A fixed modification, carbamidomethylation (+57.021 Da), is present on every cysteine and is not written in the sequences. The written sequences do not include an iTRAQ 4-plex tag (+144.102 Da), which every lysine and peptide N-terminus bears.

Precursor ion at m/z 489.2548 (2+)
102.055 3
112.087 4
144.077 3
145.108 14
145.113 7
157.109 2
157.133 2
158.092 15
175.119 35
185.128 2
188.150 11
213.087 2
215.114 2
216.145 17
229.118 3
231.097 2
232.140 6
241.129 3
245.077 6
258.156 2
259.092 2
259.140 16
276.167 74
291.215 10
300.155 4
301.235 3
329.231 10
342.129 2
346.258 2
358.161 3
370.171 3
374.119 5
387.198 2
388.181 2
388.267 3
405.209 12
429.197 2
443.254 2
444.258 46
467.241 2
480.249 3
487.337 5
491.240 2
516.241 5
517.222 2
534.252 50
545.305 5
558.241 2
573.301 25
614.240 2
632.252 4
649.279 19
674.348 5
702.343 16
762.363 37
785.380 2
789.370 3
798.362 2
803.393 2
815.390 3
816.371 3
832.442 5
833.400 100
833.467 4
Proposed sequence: ALDEETR, probability 0.99
Molecular formula: C37[13C]3H68N11[15N]O16; Calculated mass: 976.4947 Da; Precursor mass error: +0.3 ppm; Explained intensity: 72%; Bonds covered: 6 of 6; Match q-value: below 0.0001; Measured neutral mass: 976.495 Da; Order not shown by the fragments: none
Ion assignments:
y1	175.119
y2	276.167
y3	405.209
y4	534.252
y5	649.279
y6	762.363
b1	216.145
b2	329.231
b3	444.258
b4	573.301
b5	702.343
b6	803.393
y1-H2O	157.109
y1-NH3	158.092
y2-H2O	258.156
y2-NH3	259.140
y3-H2O	387.198
y3-NH3	388.181
y4-H2O	516.241
y4-NH3	517.222
y5-NH3	632.252
b6-H2O	785.380
a1	188.150
a2	301.235
a4	545.305
a5	674.348
parent-H2O^2+	480.249
int ET-H2O	213.087
int LD	229.118
int ET	231.097
int DE	245.077
int EE	259.092
int LDE	358.161
int DEE	374.119
imm. E	102.055
imm. R-NH3	112.087
tag ion	145.108

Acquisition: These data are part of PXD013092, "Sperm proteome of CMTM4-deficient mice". The biological material was derived from Mus musculus. Conditions of this sample: material: sperm; itraq mix: Cmtm4 knockout and wild type. Protein cleavage by trypsin. Data were collected on Q Exactive.